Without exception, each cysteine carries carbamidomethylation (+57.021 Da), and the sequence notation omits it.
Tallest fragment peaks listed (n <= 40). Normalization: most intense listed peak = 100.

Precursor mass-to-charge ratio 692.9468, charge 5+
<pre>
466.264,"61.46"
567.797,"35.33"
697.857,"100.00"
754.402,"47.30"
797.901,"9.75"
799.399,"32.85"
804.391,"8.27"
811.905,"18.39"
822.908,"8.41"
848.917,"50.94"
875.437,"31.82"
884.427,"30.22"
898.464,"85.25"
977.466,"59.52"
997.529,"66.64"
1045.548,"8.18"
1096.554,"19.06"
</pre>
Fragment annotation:
- y4, 466.264
- y10^2, 567.797
- y12^2, 697.857
- y13^2, 754.402
- y7, 799.399
- y14^2, 811.905
- b15^2, 848.917
- b16-H2O^2, 875.437
- b16^2, 884.427
- y8, 898.464
- b18^2, 977.466
- y9, 997.529
Possible sequences:
1) SSVWELKTDSHPTIDAADLPYHVVAFDYGVK, 90%
Molecular formula: C159H234N38O49
Calculated monoisotopic mass: 3459.6987 Da
Precursor mass error: -0.3 ppm
Share of listed intensity explained: 92%
Bonds covered: 10 of 30
From protein: Carbamoyl phosphate synthase small chain (carA, Q88DU5)
Protein positions: 172-202
Species: Pseudomonas putida
Order not fixed by the main ion series: S1-D15, P20-Y21, A25-D27, Y28-K31

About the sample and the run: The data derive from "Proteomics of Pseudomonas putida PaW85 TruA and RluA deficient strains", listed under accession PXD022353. The sample originates from Pseudomonas putida KT2440. Experimental condition: strain: PaW85 (KT2440 isogenic); material: whole cells; genotype: truA deletion; medium: M9 glucose + casamino acids; time: mid-log phase. Proteins were subjected to digestion with trypsin. The experiment used LTQ Orbitrap XL as its mass spectrometer.